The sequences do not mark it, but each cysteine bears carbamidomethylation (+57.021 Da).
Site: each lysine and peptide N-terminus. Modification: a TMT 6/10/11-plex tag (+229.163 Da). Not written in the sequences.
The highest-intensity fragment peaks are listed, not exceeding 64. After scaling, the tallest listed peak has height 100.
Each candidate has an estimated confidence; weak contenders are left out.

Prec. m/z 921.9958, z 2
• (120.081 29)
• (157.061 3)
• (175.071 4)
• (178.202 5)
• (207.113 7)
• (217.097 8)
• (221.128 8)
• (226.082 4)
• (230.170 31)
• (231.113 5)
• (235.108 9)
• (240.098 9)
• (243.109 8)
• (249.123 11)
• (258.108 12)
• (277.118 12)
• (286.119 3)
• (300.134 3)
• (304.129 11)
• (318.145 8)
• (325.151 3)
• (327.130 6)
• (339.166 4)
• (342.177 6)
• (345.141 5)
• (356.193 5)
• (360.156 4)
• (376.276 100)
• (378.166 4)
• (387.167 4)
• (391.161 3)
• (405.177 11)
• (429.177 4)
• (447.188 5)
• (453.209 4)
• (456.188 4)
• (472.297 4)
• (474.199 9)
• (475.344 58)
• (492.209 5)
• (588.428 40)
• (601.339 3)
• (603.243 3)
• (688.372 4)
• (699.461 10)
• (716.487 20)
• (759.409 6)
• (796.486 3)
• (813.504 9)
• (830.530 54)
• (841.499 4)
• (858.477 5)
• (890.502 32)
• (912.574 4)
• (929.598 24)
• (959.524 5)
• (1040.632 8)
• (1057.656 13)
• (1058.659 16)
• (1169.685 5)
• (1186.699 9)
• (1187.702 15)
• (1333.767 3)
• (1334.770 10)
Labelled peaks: y1 +K 376.276, b2 +LE 472.297, b3 +E 601.339, b4 +S 688.372, b5 +A 759.409, b6 +V 858.477, b7 +T 959.524, immonium F 120.081, cleaved tag 230.170
Assignment: LEESAVTVM(+15.99)FDK - high
Share of listed intensity explained: 25%
Backbone bonds with an ion: 7 of 11
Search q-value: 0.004
Protein: Methionine adenosyltransferase 2 subunit beta (Mat2b, Q99LB6)
Position in protein: 192-203
Taxon: Mus musculus
Order not shown by the fragments: L1-E2, V8-D11

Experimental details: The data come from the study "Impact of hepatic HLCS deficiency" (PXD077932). The sample analysed here came from Mus musculus. Conditions of this sample: run type: fraction series; material: liver; genotype: Hlcs floxed; time: 24 h fasted; tmt mix: eGFP-injected control and iCre-injected Hlcs liver knockout; fraction: 2. Enzyme used for proteolysis: trypsin. Precursors were fragmented using HCD; instrument: Orbitrap Fusion Lumos.